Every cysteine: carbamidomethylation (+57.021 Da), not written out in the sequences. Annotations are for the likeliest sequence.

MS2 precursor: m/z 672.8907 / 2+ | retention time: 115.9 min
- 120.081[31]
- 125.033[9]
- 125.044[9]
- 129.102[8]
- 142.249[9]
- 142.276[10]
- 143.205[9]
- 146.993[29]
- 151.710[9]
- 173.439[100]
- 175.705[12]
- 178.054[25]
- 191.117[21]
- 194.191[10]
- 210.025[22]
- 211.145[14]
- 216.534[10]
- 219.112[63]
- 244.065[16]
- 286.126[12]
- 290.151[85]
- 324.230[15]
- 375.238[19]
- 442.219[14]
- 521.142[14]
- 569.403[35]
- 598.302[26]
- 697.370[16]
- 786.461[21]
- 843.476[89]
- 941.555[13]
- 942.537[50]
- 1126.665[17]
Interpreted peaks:
y5	569.403
y7 +GC	786.461
y8 +G	843.476
y9 +V	942.537
y11 +AL	1126.665
b2 +FA	219.112
b3 +A	290.151
y1-H2O	129.102
a2	191.117
internal-PL	211.145
internal-PLL	324.230
immonium F	120.081
Peptide: FAALVGGCPLLVK
Estimated confidence: firm, 99%
Competing matches: none in contention
Modified residues: only the fixed ones
Monoisotopic mass: 1343.7635 Da
Explained intensity: 54%
Bonds covered: 6 of 12
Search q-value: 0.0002
Taxon: Mus musculus
Neutral mass: 1343.767 Da
Residues the ladder does not order: F1-A2, G7-C8, P9-K13

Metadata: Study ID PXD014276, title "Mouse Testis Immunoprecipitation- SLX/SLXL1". The sample is from Mus musculus. Sample conditions: material: testis lysate; treatment: SLX/SLXL1 antibody immunoprecipitation. Enzyme: trypsin. Note that fragmentation was by HCD.